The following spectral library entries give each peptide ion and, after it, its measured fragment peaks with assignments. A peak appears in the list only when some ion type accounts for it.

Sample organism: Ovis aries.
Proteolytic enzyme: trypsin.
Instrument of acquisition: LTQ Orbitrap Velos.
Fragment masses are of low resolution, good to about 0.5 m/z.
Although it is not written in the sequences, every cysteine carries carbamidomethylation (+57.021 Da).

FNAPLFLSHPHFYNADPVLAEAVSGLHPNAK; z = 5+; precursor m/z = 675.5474
201.21|104 (y2-NH3); 245.13|151 (b2-NH3); 262.12|405 (b2); 333.32|194 (b3);
429.31|633 (y4); 501.80|378 (y15+++); 566.39|301 (y5); 597.60|657 (y12++);
736.49|215 (y7); 752.17|843 (y15++); 809.80|167 (y16++); 823.56|694 (y8);
824.56|358 (y8 isotope); 902.45|106 (y18++); 936.67|999 (b16++); 985.36|278 (b17++);
993.69|104 (y10); 1034.92|463 (b18++)
Conf.: 99%

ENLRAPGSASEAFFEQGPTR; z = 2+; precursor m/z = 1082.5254
513.26|404 (b4); 541.35|197 (y5-NH3); 558.30|594 (y5); 559.36|160 (y5 isotope);
584.41|165 (b5); 834.53|185 (y7); 961.38|136 (y18++); 981.53|161 (y8);
1018.36|417 (y19++); 1052.58|999 (y9); 1053.69|462 (y9 isotope); 1094.71|199 (b11-H2O);
1112.71|407 (b11); 1113.64|235 (b11 isotope); 1268.78|323 (y11); 1269.77|210 (y11 isotope);
1302.82|170 (a13); 1330.81|170 (b13); 1339.83|140 (y12); 1427.03|153 (y13);
1449.88|136 (a14); 1477.87|141 (b14); 1562.93|186 (y15-H2O); 1563.95|219 (y15-NH3);
1580.91|957 (y15); 1581.92|929 (y15 isotope); 1588.89|308 (b15-H2O); 1606.80|465 (b15);
1607.94|547 (b15 isotope); 1651.98|347 (y16); 1735.07|190 (b16)
Conf.: 99%

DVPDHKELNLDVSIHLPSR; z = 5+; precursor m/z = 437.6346
175.18|62 (y1); 187.05|999 (a2); 215.01|416 (b2); 305.23|56 (y5++);
341.25|97 (y3-H2O); 359.28|125 (y3); 405.36|371 (y7++); 409.24|93 (b4-H2O);
454.86|374 (y8++); 472.35|117 (y4); 512.54|175 (y9++); 581.59|84 (b10++);
609.43|56 (y5); 639.12|223 (b11++)
Conf.: 99%